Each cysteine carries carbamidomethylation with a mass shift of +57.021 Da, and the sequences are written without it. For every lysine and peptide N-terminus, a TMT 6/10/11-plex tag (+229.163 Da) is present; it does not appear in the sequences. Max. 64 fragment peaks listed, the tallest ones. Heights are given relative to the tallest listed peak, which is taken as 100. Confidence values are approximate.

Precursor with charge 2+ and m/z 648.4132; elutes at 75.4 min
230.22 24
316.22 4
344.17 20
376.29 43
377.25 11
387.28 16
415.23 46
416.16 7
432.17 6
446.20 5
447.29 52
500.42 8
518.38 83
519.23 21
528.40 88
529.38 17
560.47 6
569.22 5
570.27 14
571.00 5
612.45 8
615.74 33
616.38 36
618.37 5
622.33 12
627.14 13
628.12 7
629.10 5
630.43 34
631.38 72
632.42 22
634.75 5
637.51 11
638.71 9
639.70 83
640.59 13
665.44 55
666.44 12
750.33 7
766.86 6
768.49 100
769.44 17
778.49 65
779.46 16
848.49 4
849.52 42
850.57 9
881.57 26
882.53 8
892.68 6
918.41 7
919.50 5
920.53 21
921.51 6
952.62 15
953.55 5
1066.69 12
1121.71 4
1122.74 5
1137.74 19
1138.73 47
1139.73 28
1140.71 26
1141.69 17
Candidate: NALHLAAK - secure, 99%
Modified residues: only the fixed ones
Elemental formula: C53[13C]8H104N14[15N]2O14
Calculated monoisotopic mass: 1294.8127 Da
Explained intensity: 68%
Backbone bonds with an ion: 7 of 7
Precursor neutral mass: 1294.812 Da
Residues whose order the peaks leave open: none
Matched peaks: {"376.29": "y(1)+", "447.29": "y(2)+", "518.38": "y(3)+", "631.38": "y(4)+", "768.49": "y(5)+", "881.57": "y(6)+", "952.62": "y(7)+", "344.17": "b(1)+", "415.23": "b(2)+", "528.40": "b(3)+", "665.44": "b(4)+", "778.49": "b(5)+", "849.52": "b(6)+", "920.53": "b(7)+", "387.28": "a(2)+", "639.70": "precursor-H2O++", "377.25": "y(1)+ iso1", "416.16": "b(2)+ iso1", "519.23": "y(3)+ iso1", "529.38": "b(3)+ iso1", "632.42": "y(4)+ iso1", "666.44": "b(4)+ iso1", "769.44": "y(5)+ iso1", "779.46": "b(5)+ iso1", "850.57": "b(6)+ iso1", "882.53": "y(6)+ iso1", "921.51": "b(7)+ iso1", "953.55": "y(7)+ iso1"}

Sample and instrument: Taxonomy: Homo sapiens. For digestion, trypsin was used. The fragmentation method was CID, and the measurements were made on Orbitrap Fusion. The fragment scans are low resolution (about ±0.5 m/z).